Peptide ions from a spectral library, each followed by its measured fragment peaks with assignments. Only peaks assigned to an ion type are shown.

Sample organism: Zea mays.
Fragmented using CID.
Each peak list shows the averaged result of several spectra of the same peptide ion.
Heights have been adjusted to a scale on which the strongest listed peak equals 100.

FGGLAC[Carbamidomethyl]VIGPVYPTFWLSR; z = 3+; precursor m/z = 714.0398
453.738 33 y7(2+)
535.268 19 y8(2+)
561.304 22 y4
606.262 13 b6
633.328 13 y10(2+)
661.839 14 y11(2+)
705.328 22 b7
708.371 24 y5
809.420 17 y6
818.411 24 b8
875.430 31 b9
906.469 100 y7
1069.533 25 y8
1071.551 34 b11
1234.612 9 b12
Probability correct: 99%

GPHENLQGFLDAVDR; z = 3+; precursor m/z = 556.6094
389.210 10 y3
460.245 30 y4
518.188 6 b5-17
535.219 15 b5
575.269 100 y5
620.307 10 a6
648.301 27 b6
688.351 83 y6
776.356 18 b7
816.356 10 b8-17
833.378 39 b8
835.417 19 y7
892.440 57 y8
963.419 12 b9-17
980.446 23 b9
Probability correct: 99%

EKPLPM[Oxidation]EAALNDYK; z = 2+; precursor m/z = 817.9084
240.130 9 b2-18
258.136 2 b2
310.172 12 y2
355.192 7 b3
425.199 3 y3
440.280 6 a4
468.269 23 b4
469.280 6 b4 iso1
539.233 2 y4
552.267 3 y10-64(2+)
584.260 31 y10(2+)
652.319 3 y5
657.328 3 y12-64(2+)
663.314 3 b12(2+)
680.321 3 y12-18(2+)
689.330 100 y12(2+)
723.356 7 y6
744.841 2 b13(2+)
753.374 7 y13(2+)
785.899 32 prec-64(2+)
794.399 4 y7
808.890 57 prec-18(2+)
841.399 3 b7
923.427 7 y8
1078.558 4 b10-18
1103.513 12 y10-64
1104.530 2 y10-64 iso1
1167.524 23 y10
1280.594 3 y11
1313.651 3 y12-64
1325.609 3 b12
1326.635 3 b12 iso1
1377.652 9 y12
Probability correct: 99%

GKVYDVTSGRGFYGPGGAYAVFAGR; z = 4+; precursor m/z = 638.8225
225.623 7 y4(2+)
232.139 10 y2
275.158 13 y5(2+)
286.148 11 y3-17
303.177 34 y3
310.677 7 y6(2+)
392.207 15 y7(2+)
450.246 100 y4
549.314 68 y5
590.626 11 b18(3+)
620.349 53 y6
634.331 14 b12(2+)
662.363 9 b6
715.849 7 b13(2+)
744.364 23 b14(2+)
763.385 8 b7
783.409 29 y7
784.423 22 y7 iso1
821.403 9 b16(2+)
849.912 29 b17(2+)
854.460 10 y8
885.436 39 b18(2+)
966.957 17 b19(2+)
1002.480 9 b20(2+)
Probability correct: 99%

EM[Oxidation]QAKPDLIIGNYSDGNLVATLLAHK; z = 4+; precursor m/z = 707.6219
284.167 9 y2
355.202 12 y3
387.127 12 b3-18
405.135 8 b3
458.160 11 b4-18
465.217 16 b8(2+)
468.285 16 y4
476.173 10 b4
521.758 16 b9(2+)
581.369 16 y5
626.349 10 y12(2+)
669.862 23 y13(2+)
682.416 39 y6
735.440 8 y7-18
751.392 18 y14(2+)
753.450 100 y7
798.336 14 b7-18
808.416 16 y15(2+)
816.346 9 b7
828.414 16 y16-17(2+)
836.924 46 y16(2+)
852.518 64 y8
884.952 11 y17-17(2+)
893.465 29 y17(2+)
911.416 30 b8-18
929.427 46 b8
965.600 15 y9
1024.499 24 b9-18
1042.510 43 b9
1136.665 9 y11
Probability correct: 99%